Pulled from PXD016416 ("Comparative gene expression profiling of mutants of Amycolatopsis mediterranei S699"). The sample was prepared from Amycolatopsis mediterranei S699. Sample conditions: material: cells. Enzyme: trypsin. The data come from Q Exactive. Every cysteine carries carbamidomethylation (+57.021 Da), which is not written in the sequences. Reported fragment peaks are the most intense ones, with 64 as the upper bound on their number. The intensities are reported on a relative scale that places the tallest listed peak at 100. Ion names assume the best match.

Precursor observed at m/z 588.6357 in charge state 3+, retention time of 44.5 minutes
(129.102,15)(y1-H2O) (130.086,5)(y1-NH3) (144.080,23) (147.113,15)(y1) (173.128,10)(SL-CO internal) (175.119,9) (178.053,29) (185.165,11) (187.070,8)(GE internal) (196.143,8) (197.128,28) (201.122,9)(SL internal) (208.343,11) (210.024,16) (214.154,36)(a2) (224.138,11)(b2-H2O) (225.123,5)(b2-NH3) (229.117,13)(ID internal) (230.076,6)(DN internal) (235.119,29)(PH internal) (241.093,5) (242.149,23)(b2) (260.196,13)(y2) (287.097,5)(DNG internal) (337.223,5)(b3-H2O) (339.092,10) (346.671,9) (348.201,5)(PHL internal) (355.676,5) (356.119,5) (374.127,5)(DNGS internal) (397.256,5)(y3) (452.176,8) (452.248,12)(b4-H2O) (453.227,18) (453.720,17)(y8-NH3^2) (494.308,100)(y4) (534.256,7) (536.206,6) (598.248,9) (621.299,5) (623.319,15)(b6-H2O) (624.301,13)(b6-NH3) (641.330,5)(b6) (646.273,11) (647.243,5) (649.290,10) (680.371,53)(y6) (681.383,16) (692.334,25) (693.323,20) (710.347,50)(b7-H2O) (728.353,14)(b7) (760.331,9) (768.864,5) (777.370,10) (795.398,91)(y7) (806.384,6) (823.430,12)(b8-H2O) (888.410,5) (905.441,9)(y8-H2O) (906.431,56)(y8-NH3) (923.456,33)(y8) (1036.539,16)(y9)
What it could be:
* QLIDNGSLQDGEPHLK [very strong, 99%]
PTMs: none
Monoisotopic mass: 1762.8850 Da
Share of listed intensity explained: 67%
Bonds covered: 10 of 15
Protein match: NADH-quinone oxidoreductase (RAM_02695, A0A9R0NR27)
Residues: 733-748
Species: Amycolatopsis mediterranei
Neutral mass: 1762.885 Da